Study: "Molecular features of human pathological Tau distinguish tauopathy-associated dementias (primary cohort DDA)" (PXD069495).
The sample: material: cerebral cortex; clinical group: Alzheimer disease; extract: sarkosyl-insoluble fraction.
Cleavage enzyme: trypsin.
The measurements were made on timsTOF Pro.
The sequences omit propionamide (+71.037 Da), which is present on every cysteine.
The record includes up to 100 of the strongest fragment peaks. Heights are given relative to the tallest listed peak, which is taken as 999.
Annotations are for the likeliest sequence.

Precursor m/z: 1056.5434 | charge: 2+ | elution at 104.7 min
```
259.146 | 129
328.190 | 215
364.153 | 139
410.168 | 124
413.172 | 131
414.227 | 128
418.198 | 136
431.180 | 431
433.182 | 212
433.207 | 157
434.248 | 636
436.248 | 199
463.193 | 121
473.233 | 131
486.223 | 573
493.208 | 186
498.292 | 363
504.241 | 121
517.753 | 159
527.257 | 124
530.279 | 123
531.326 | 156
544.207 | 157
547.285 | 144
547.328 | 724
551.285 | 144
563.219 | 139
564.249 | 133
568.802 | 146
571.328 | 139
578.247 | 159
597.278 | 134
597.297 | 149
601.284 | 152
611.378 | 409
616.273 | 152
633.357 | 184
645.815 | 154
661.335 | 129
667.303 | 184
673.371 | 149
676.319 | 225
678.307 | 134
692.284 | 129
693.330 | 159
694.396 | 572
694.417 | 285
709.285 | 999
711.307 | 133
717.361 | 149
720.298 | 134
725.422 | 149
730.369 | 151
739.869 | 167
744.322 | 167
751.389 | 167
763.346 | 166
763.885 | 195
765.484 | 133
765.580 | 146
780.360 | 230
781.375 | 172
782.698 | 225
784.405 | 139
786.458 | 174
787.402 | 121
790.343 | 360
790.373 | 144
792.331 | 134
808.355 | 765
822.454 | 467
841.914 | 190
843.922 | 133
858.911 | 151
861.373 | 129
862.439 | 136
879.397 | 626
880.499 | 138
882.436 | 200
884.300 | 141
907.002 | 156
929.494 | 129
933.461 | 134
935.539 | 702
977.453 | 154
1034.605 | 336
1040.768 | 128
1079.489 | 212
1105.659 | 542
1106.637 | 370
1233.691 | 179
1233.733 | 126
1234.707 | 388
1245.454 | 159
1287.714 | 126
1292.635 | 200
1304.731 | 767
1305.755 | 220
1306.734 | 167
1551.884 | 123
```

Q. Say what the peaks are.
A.
434.248: y3 +CLK
547.328: y4 +L
694.396: y5 +F
822.454: y6 +Q
935.539: y7 +L
1034.605: y8 +V
1105.659: y9 +A
1233.691: y10 +Q
1304.731: y11 +A
431.180: b4
709.285: b6 +MF
808.355: b7 +V
879.397: b8 +A
1287.714: y11-NH3
413.172: b4-H2O
544.207: b5-H2O
790.343: b7-H2O
861.373: b8-H2O
780.360: a7
493.208: VDMF internal

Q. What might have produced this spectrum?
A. {"SEVDMFVAQAVLQFLCLK": "99%"}

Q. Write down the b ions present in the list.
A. b4, b6, b7 and b8.

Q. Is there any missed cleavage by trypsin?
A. No missed sites.